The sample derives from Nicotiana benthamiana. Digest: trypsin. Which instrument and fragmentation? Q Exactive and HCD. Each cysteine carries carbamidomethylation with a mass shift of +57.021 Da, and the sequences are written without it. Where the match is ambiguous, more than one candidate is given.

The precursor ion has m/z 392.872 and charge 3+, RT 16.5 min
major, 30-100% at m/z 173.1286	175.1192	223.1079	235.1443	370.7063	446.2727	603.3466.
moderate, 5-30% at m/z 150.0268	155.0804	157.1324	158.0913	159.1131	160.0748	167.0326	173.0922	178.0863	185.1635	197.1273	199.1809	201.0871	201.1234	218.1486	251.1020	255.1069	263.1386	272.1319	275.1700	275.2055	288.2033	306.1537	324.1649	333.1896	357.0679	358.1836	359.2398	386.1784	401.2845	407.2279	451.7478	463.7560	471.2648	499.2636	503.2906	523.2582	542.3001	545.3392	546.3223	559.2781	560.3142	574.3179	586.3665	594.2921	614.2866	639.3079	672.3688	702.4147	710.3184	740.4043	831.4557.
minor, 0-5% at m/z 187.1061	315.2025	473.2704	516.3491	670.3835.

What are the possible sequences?
SYSVHGSALGAK (almost certain, 99%)

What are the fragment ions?
201.1234 y2-NH3; 218.1486 y2; 223.1079 a2; 251.1020 b2; 275.1700 y3; 306.1537 SVH-H2O internal; 324.1649 SVH internal; 370.7063 y8 2+; 386.1784 b8-H2O 2+; 463.7560 y10 2+; 546.3223 y6; 603.3466 y7; 740.4043 y8

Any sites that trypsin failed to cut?
The peptide contains none.

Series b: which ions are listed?
b2.

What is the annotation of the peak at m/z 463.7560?
At m/z 463.7560: y10 2+, corresponding to the last 10 residues (SVHGSALGAK), charge 2+.

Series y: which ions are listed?
y2, y3, y6, y7, y8 and y10.